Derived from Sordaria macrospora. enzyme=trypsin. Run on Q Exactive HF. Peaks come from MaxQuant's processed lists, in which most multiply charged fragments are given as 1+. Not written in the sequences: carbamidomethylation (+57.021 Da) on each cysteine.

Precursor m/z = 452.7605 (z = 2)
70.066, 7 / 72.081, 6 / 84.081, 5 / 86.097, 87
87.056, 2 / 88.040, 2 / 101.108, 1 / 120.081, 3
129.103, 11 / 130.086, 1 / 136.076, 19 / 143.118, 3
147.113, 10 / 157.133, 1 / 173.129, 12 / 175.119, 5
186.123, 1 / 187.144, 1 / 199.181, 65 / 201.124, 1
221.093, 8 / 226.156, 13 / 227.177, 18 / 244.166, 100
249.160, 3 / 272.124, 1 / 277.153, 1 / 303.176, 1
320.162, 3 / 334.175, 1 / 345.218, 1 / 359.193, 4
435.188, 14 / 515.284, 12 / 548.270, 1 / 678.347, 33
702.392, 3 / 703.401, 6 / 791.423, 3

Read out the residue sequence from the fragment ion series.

Precursor (2+) at m/z 452.7605: neutral mass 903.506 Da.

y fragments, read from the C-terminus, starting with one water and one proton (19.018):
y1 147.113: +128.095 = K
y2 244.166: +97.053 = P
y3 359.193: +115.027 = D
y? 515.284: +156.091 = a gap that could be R, or G + V
y? 678.347: +163.063 = Y
Between the last y ion and the whole peptide (MH+): 226.17 = a mass that would fit L/I + L/I

These singly charged ions give only part of the sequence: {226.17}Y{156.091}DPK.

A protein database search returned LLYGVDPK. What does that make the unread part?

226.17: LL, 226.168 by calculation
156.091: GV, 156.090 by calculation
Calculated mass 903.507 Da; observed 903.506 Da.

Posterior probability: 0.99
Assigned peaks: 244.166 (y2+); 86.097 (imm(L/I)); 199.181 (a2+); 678.347 (y6+); 136.076 (imm(Y)); 227.177 (b2+); 435.188 (internal YGVD); 226.156 (y2-H2O+); 515.284 (y5+); 129.103 (y1-H2O+); 147.113 (y1+); 221.093 (internal YG); 70.066 (imm(P)); 72.081 (imm(V)); 84.081 (imm(K-NH3)); 359.193 (y3+); 249.160 (internal LY-CO); 320.162 (internal YGV); 88.040 (imm(D)); 130.086 (y1-NH3+); 277.153 (internal LY); 334.175 (internal LYG); 272.124 (internal GVD); 101.108 (imm(K))